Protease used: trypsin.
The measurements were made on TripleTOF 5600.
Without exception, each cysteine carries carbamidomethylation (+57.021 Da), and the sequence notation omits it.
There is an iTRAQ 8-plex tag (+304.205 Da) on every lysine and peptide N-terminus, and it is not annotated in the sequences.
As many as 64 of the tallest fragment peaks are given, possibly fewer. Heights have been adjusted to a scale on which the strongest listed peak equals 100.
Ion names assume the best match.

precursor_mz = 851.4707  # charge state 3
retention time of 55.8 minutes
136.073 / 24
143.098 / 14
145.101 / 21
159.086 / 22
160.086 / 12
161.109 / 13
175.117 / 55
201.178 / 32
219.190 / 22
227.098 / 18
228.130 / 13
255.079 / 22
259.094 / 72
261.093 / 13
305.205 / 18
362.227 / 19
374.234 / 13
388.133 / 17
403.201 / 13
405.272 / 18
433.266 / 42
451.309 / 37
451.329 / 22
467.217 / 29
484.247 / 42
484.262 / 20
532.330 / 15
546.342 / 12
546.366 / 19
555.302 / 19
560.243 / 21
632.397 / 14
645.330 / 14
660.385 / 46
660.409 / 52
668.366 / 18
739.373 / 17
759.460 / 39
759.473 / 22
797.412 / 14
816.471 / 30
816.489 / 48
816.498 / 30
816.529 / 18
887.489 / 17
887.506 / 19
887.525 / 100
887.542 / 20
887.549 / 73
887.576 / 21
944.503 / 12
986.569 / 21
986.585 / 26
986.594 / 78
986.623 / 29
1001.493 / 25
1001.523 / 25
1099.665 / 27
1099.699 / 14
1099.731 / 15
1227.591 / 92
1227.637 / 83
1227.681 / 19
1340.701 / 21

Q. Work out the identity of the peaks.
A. [(175.117, "y(1)"), (228.130, "int(LN)"), (362.227, "b(1)"), (405.272, "a(2)"), (433.266, "b(2)"), (467.217, "y(4)-NH3"), (484.247, "y(4)"), (546.342, "b(3)"), (632.397, "a(4)"), (660.409, "b(4)"), (668.366, "y(6)"), (759.460, "b(5)"), (797.412, "y(7)"), (816.489, "b(6)"), (887.525, "b(7)"), (986.594, "b(8)"), (1001.493, "y(9)"), (1099.665, "b(9)"), (1227.591, "y(11)"), (1340.701, "y(12)")]

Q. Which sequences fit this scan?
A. GALNVGAVLILPEGFELAPPDR
Confidence: 99%
Next best: -

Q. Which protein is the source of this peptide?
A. Cytochrome f (petA, A0A191UJ85), residues 102 to 123.

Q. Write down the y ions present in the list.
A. y1, y4, y6, y7, y9, y11 and y12.